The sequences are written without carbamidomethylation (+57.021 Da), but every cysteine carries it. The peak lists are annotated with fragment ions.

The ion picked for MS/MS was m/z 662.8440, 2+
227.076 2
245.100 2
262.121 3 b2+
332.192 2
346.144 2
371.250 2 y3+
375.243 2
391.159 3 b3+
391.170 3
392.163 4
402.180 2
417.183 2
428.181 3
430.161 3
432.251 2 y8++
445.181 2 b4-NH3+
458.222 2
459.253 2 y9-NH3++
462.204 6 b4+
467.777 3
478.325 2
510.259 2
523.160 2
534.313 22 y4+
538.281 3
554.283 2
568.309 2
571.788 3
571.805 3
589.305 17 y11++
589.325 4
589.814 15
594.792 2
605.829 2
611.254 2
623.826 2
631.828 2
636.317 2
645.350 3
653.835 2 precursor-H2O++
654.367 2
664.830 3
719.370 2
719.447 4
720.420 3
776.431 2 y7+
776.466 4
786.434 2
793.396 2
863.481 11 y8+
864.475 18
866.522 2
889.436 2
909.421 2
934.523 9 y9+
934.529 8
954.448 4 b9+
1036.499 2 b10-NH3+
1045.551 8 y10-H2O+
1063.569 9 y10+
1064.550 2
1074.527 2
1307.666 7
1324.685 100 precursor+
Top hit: FNEASGGKYVPR
Confidence in the match: 90%
Modifications: none
Elemental formula: C59H89N17O18
Cleavages seen: 7 of 11
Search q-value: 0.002
Measured neutral mass: 1323.673 Da
Order not shown by the fragments: G6-K8, V10-R12

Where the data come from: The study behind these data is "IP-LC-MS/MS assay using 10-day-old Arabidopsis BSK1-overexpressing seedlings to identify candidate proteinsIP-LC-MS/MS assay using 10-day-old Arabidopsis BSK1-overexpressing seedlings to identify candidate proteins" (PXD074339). Derived from Arabidopsis thaliana. Experimental condition: material: seedlings; time: 10 days; extract: anti-GFP immunoprecipitation. Digestion of the proteins employed trypsin. Fragmentation: CID; instrument: timsTOF Pro.